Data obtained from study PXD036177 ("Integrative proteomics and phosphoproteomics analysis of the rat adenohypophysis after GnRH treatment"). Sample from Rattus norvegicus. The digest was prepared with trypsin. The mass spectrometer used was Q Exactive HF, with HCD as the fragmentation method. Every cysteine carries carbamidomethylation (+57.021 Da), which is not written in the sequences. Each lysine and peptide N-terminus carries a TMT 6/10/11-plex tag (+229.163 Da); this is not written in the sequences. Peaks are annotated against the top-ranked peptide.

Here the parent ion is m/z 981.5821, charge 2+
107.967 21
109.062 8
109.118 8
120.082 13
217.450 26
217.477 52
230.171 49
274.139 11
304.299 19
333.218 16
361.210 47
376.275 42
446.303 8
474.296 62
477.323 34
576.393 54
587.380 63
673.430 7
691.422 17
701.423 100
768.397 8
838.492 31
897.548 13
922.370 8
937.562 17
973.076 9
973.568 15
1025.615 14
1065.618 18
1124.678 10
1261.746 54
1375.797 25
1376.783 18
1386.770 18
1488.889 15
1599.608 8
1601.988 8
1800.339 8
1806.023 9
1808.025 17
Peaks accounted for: 376.275 y1, 477.323 y2, 576.393 y3, 691.422 y4, 838.492 y5, 937.562 y6, 1065.618 y7, 1261.746 y9, 1375.797 y10, 1488.889 y11, 361.210 b1, 474.296 b2, 587.380 b3, 701.423 b4, 897.548 b6, 1025.615 b7, 1124.678 b8, 1386.770 b10, 333.218 a1, 446.303 a2, 673.430 a4, 973.076 prec-NH3++, 120.082 imm. F, 230.171 cleaved tag
Candidates, best first:
1) MLLNPVQVFDVTK, probability 99%
Mods: only the fixed ones; Monoisotopic mass: 1961.1426 Da; Mass error: +3.6 ppm; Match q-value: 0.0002; Precursor neutral mass: 1961.150 Da